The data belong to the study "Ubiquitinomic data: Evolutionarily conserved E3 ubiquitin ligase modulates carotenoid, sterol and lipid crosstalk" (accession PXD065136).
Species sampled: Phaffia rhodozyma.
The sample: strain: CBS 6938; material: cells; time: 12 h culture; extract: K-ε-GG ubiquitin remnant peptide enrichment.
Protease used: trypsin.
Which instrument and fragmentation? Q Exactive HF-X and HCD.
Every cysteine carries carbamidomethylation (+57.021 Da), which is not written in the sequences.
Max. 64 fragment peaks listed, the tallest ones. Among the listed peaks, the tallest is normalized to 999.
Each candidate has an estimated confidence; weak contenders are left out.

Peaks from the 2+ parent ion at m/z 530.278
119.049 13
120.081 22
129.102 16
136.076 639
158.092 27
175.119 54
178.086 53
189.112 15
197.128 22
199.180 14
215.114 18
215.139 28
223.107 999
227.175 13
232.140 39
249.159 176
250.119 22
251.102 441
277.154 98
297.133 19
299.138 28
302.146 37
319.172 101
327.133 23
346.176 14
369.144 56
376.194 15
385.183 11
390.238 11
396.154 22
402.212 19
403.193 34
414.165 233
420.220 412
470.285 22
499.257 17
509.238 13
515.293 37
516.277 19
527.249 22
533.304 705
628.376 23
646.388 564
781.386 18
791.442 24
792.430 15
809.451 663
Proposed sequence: SYYLLTSGR
Confidence: 0.99
Formula: C48H74N12O15; Monoisotopic mass: 1058.5397 Da; Matched intensity: 95%; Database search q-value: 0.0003; Source protein: Aspartate aminotransferase (A0A0F7SQ42); Order taken from the database: S1-Y2
Marked peaks: 223.11 = a2; 533.30 = y5; 809.45 = y7; 136.08 = imm(Y); 646.39 = y6; 251.10 = b2; 420.22 = y4; 414.17 = b3; 249.16 = int(YL-CO); 319.17 = y3; 277.15 = int(YL); 175.12 = y1; 232.14 = y2; 515.29 = y5-H2O; 302.15 = y3-NH3; 403.19 = y4-NH3; 299.14 = int(YY-CO); 215.14 = int(LT); 158.09 = y1-NH3; 791.44 = y7-H2O; 327.13 = int(YY); 628.38 = y6-H2O; 396.15 = b3-H2O; 197.13 = int(LT-H2O); 527.25 = b4; 516.28 = y5-NH3; 402.21 = y4-H2O; 215.11 = y2-NH3; 499.26 = a4; 792.43 = y7-NH3; 199.18 = int(LL-CO); 227.18 = int(LL); 509.24 = b4-H2O; 390.24 = int(YLL)